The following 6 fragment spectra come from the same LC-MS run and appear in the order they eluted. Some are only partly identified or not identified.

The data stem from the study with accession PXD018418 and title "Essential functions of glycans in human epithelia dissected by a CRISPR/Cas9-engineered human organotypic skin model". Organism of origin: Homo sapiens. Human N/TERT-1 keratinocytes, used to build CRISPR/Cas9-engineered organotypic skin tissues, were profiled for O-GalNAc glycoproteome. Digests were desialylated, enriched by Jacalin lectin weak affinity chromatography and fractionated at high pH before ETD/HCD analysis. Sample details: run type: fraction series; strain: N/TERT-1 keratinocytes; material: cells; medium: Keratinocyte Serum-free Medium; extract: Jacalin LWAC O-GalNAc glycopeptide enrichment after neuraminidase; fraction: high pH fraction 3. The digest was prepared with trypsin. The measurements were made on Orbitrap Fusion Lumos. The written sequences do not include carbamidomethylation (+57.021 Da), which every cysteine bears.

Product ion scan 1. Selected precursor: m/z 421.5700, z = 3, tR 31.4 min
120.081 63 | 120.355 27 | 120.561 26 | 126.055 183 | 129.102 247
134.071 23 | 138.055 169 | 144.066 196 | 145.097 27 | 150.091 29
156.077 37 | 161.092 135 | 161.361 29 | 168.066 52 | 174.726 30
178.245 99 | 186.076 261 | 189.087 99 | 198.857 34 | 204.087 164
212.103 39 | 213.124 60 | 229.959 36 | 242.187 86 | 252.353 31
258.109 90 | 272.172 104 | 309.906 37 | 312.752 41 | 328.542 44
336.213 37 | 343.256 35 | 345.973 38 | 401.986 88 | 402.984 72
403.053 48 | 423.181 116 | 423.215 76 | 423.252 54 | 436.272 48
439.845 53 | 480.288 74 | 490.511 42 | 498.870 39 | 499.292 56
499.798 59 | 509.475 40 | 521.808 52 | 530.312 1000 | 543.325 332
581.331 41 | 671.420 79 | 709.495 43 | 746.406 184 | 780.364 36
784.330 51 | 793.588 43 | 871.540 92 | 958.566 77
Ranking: {"TSSLKPAVTR plus O-linked sugar of composition HexNAc1 (+203.079 Da), site not determined": "90%"}
Peaks accounted for:
120.081 63 (none) | 120.355 27 (none) | 120.561 26 (none) | 126.055 183 (none) | 129.102 247 (none)
134.071 23 (none) | 138.055 169 (oxonium HexNAc fragment) | 144.066 196 (oxonium HexNAc fragment) | 145.097 27 (none) | 150.091 29 (none)
156.077 37 (none) | 161.092 135 (a2) | 161.361 29 (none) | 168.066 52 (oxonium HexNAc-2H2O) | 174.726 30 (none)
178.245 99 (none) | 186.076 261 (oxonium HexNAc-H2O) | 189.087 99 (b2) | 198.857 34 (none) | 204.087 164 (oxonium HexNAc)
212.103 39 (none) | 213.124 60 (none) | 229.959 36 (none) | 242.187 86 (int. LK) | 252.353 31 (none)
258.109 90 (b3-H2O) | 272.172 104 (none) | 309.906 37 (none) | 312.752 41 (none) | 328.542 44 (none)
336.213 37 (y6++) | 343.256 35 (none) | 345.973 38 (none) | 401.986 88 (none) | 402.984 72 (none)
403.053 48 (none) | 423.181 116 (none) | 423.215 76 (none) | 423.252 54 (none) | 436.272 48 (y8++)
439.845 53 (none) | 480.288 74 (none) | 490.511 42 (none) | 498.870 39 (none) | 499.292 56 (b5-H2O)
499.798 59 (none) | 509.475 40 (none) | 521.808 52 (none) | 530.312 1000 (Y0++) | 543.325 332 (y5)
581.331 41 (none) | 671.420 79 (y6) | 709.495 43 (none) | 746.406 184 (none) | 780.364 36 (none)
784.330 51 (none) | 793.588 43 (none) | 871.540 92 (y8) | 958.566 77 (y9)

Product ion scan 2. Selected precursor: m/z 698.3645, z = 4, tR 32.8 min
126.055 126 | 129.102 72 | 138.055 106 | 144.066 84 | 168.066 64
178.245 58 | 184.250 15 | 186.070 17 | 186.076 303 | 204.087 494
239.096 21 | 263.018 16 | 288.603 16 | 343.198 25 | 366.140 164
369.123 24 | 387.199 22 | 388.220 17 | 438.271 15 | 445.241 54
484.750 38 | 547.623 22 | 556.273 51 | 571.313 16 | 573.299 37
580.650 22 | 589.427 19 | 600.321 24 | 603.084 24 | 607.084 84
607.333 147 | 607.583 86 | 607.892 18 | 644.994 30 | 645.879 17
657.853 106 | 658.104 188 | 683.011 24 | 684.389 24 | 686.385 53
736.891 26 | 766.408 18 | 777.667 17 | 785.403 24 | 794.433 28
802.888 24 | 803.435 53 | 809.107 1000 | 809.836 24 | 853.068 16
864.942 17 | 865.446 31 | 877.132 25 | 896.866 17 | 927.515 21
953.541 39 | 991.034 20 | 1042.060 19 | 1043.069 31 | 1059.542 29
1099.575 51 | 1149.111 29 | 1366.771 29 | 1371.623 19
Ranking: {"KVDGGGTSAASKPKSTPAVIQGPSGK plus O-linked sugar of composition HexNAc1Hex1 (+365.132 Da), site not determined": "90%"}
Peaks accounted for:
126.055 126 (none) | 129.102 72 (y1-H2O) | 138.055 106 (oxonium HexNAc fragment) | 144.066 84 (oxonium HexNAc fragment) | 168.066 64 (oxonium HexNAc-2H2O)
178.245 58 (none) | 184.250 15 (none) | 186.070 17 (none) | 186.076 303 (oxonium HexNAc-H2O) | 204.087 494 (oxonium HexNAc)
239.096 21 (none) | 263.018 16 (none) | 288.603 16 (none) | 343.198 25 (b3) | 366.140 164 (oxonium HexHexNAc)
369.123 24 (none) | 387.199 22 (none) | 388.220 17 (y4) | 438.271 15 (none) | 445.241 54 (y5)
484.750 38 (none) | 547.623 22 (b18+++) | 556.273 51 (y6-NH3) | 571.313 16 (y12++) | 573.299 37 (y6)
580.650 22 (b19+++) | 589.427 19 (none) | 600.321 24 (none) | 603.084 24 (none) | 607.084 84 (Y0++++)
607.333 147 (Y0++++ M+1) | 607.583 86 (Y0++++ M+2) | 607.892 18 (none) | 644.994 30 (none) | 645.879 17 (none)
657.853 106 (Y1++++) | 658.104 188 (Y1++++ M+1) | 683.011 24 (none) | 684.389 24 (none) | 686.385 53 (y7)
736.891 26 (b16++) | 766.408 18 (y25+++) | 777.667 17 (none) | 785.403 24 (none) | 794.433 28 (none)
802.888 24 (none) | 803.435 53 (none) | 809.107 1000 (Y0+++) | 809.836 24 (none) | 853.068 16 (none)
864.942 17 (none) | 865.446 31 (none) | 877.132 25 (none) | 896.866 17 (none) | 927.515 21 (none)
953.541 39 (y10) | 991.034 20 (b21++) | 1042.060 19 (y23++) | 1043.069 31 (none) | 1059.542 29 (b12)
1099.575 51 (y24++) | 1149.111 29 (y25++) | 1366.771 29 (y14) | 1371.623 19 (none)

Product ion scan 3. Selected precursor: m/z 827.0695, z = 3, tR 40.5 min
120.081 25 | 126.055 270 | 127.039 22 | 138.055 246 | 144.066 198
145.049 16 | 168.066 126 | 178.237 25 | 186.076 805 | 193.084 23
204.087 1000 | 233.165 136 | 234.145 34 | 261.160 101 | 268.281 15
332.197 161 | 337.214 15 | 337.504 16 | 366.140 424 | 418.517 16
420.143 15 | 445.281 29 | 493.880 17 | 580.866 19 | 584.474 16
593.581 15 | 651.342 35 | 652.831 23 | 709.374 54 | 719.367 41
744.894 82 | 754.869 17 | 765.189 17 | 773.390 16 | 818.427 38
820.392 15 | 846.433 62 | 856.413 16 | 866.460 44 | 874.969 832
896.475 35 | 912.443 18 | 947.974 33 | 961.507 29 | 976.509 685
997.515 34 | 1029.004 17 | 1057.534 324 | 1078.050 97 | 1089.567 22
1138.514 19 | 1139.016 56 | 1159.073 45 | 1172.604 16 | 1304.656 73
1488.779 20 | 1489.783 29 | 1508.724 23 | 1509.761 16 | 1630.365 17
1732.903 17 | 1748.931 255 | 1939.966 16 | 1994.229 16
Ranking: {"IFAISQQQQQQSKSK with O-linked sugar of composition HexNAc2Hex2 (+730.264 Da); the site is not settled": "90%"}
Peaks accounted for:
120.081 25 (Imm-F) | 126.055 270 (none) | 127.039 22 (none) | 138.055 246 (oxonium HexNAc fragment) | 144.066 198 (oxonium HexNAc fragment)
145.049 16 (none) | 168.066 126 (oxonium HexNAc-2H2O) | 178.237 25 (none) | 186.076 805 (oxonium HexNAc-H2O) | 193.084 23 (none)
204.087 1000 (oxonium HexNAc) | 233.165 136 (a2) | 234.145 34 (y2) | 261.160 101 (b2) | 268.281 15 (none)
332.197 161 (b3) | 337.214 15 (none) | 337.504 16 (none) | 366.140 424 (oxonium HexHexNAc) | 418.517 16 (none)
420.143 15 (none) | 445.281 29 (b4) | 493.880 17 (none) | 580.866 19 (none) | 584.474 16 (none)
593.581 15 (none) | 651.342 35 (Y1+++) | 652.831 23 (y11++) | 709.374 54 (y12++) | 719.367 41 (none)
744.894 82 (y13++) | 754.869 17 (none) | 765.189 17 (none) | 773.390 16 (none) | 818.427 38 (y14++)
820.392 15 (none) | 846.433 62 (none) | 856.413 16 (none) | 866.460 44 (none) | 874.969 832 (Y0++)
896.475 35 (none) | 912.443 18 (none) | 947.974 33 (none) | 961.507 29 (y8) | 976.509 685 (Y1++)
997.515 34 (none) | 1029.004 17 (none) | 1057.534 324 (none) | 1078.050 97 (none) | 1089.567 22 (y9)
1138.514 19 (none) | 1139.016 56 (none) | 1159.073 45 (none) | 1172.604 16 (b10) | 1304.656 73 (y11)
1488.779 20 (y13) | 1489.783 29 (y13 M+1) | 1508.724 23 (none) | 1509.761 16 (none) | 1630.365 17 (none)
1732.903 17 (none) | 1748.931 255 (Y0) | 1939.966 16 (none) | 1994.229 16 (none)

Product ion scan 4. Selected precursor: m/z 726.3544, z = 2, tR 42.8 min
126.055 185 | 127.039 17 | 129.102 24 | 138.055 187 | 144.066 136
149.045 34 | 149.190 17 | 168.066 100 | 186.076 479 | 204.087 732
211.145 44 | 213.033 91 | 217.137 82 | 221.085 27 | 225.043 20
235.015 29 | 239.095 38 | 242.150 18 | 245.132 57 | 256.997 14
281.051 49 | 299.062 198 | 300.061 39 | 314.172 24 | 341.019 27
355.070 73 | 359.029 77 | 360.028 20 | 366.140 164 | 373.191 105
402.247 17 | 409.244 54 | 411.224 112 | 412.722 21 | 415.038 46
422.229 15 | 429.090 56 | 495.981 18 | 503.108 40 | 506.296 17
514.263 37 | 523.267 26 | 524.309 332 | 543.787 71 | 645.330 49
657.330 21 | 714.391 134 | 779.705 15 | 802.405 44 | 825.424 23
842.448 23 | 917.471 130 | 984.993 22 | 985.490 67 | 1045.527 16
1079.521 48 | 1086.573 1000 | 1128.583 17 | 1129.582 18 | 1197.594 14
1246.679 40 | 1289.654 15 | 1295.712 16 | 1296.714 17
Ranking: unassigned

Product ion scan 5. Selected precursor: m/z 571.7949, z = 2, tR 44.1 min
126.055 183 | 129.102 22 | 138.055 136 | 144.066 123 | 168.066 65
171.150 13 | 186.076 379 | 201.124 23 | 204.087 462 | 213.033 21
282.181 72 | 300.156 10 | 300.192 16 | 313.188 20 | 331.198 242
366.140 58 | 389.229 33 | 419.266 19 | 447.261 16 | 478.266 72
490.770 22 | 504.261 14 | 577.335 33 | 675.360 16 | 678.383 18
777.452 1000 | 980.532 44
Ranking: {"VTVFPSK and O-linked sugar of composition HexNAc1Hex1 (+365.132 Da), position not fixed by the fragments": "90%"}
Peaks accounted for:
126.055 183 (none) | 129.102 22 (y1-H2O) | 138.055 136 (oxonium HexNAc fragment) | 144.066 123 (oxonium HexNAc fragment) | 168.066 65 (oxonium HexNAc-2H2O)
171.150 13 (none) | 186.076 379 (oxonium HexNAc-H2O) | 201.124 23 (b2) | 204.087 462 (oxonium HexNAc) | 213.033 21 (none)
282.181 72 (b3-H2O) | 300.156 10 (none) | 300.192 16 (b3) | 313.188 20 (y3-H2O) | 331.198 242 (y3)
366.140 58 (oxonium HexHexNAc) | 389.229 33 (Y0++) | 419.266 19 (a4) | 447.261 16 (b4) | 478.266 72 (y4)
490.770 22 (Y1++) | 504.261 14 (none) | 577.335 33 (y5) | 675.360 16 (none) | 678.383 18 (y6)
777.452 1000 (Y0) | 980.532 44 (Y1)

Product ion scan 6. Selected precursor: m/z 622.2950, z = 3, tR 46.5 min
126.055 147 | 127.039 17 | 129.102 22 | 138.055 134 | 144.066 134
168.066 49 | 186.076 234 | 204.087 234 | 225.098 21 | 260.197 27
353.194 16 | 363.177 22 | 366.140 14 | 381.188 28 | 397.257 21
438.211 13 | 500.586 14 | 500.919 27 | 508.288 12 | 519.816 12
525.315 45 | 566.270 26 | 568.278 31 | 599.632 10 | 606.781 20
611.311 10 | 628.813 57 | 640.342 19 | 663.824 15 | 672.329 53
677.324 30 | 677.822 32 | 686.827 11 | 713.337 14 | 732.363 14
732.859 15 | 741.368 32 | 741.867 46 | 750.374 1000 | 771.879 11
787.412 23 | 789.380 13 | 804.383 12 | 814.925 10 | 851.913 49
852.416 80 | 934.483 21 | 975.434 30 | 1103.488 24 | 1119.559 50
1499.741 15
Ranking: {"GVS[Glycan:O-HexNAc1Hex1]HGQFFDQHLK": "90%"}
Mods: O-linked sugar of composition HexNAc1Hex1 on S3 | Protein's organism: Homo sapiens
Peaks accounted for:
126.055 147 (none) | 127.039 17 (none) | 129.102 22 (a2) | 138.055 134 (oxonium HexNAc fragment) | 144.066 134 (oxonium HexNAc fragment)
168.066 49 (oxonium HexNAc-2H2O) | 186.076 234 (oxonium HexNAc-H2O) | 204.087 234 (oxonium HexNAc) | 225.098 21 (int. SH) | 260.197 27 (y2)
353.194 16 (a4) | 363.177 22 (b4-H2O) | 366.140 14 (oxonium HexHexNAc) | 381.188 28 (b4) | 397.257 21 (y3)
438.211 13 (b5) | 500.586 14 (Y0+++) | 500.919 27 (none) | 508.288 12 (y4-NH3) | 519.816 12 (none)
525.315 45 (y4) | 566.270 26 (b6) | 568.278 31 (Y1+++) | 599.632 10 (none) | 606.781 20 (none)
611.311 10 (none) | 628.813 57 (y10++) | 640.342 19 (y5) | 663.824 15 (none) | 672.329 53 (y11++)
677.324 30 (b12++) | 677.822 32 (b12++ M+1) | 686.827 11 (none) | 713.337 14 (b7) | 732.363 14 (none)
732.859 15 (none) | 741.368 32 (none) | 741.867 46 (none) | 750.374 1000 (Y0++) | 771.879 11 (none)
787.412 23 (y6) | 789.380 13 (none) | 804.383 12 (none) | 814.925 10 (none) | 851.913 49 (Y1++)
852.416 80 (Y1++ M+1) | 934.483 21 (y7) | 975.434 30 (b9) | 1103.488 24 (b10) | 1119.559 50 (y9)
1499.741 15 (Y0)